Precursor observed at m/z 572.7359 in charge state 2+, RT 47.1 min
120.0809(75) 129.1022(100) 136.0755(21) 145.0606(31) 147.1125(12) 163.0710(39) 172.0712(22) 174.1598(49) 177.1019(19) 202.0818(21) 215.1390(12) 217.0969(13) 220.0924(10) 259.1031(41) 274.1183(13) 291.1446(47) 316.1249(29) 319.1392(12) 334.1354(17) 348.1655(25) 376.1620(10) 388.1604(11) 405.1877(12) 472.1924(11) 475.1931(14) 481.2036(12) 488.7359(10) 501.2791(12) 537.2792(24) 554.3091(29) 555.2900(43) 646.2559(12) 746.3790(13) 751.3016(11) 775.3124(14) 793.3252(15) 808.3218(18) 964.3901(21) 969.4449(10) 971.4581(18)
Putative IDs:
- GGGFGGGSSFGGGSG [very high]
PTMs: none | Elemental formula: C47H65N15O19 | Theoretical neutral mass: 1143.4581 Da | Error: -0.8 ppm | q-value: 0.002 | Protein: Keratin, type II cytoskeletal 2 epidermal (KRT2, P35908) | Measured neutral mass: 1143.457 Da | Specificity: one end was not made by the enzyme | Order not shown by the fragments: G6-S9, S14-G15
Fragment matches: 120.0809 imm(F), 145.0606 y2-H2O, 163.0710 y2, 172.0712 b3, 202.0818 y3-H2O, 220.0924 y3, 259.1031 y4-H2O, 291.1446 a4, 316.1249 y5-H2O, 319.1392 b4, 334.1354 y5, 348.1655 a5, 376.1620 b5, 472.1924 b7-H2O, 481.2036 y6, 646.2559 b9-H2O, 751.3016 y10-H2O, 793.3252 b10-H2O, 808.3218 y11-H2O, 964.3901 b13-H2O

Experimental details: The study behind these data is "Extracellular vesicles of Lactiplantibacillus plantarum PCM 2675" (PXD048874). Sample details: organism: Lactiplantibacillus plantarum; strain: PCM 2675; material: extracellular vesicles; medium: MRS agar. Proteolysis: trypsin. The data come from Q Exactive HF.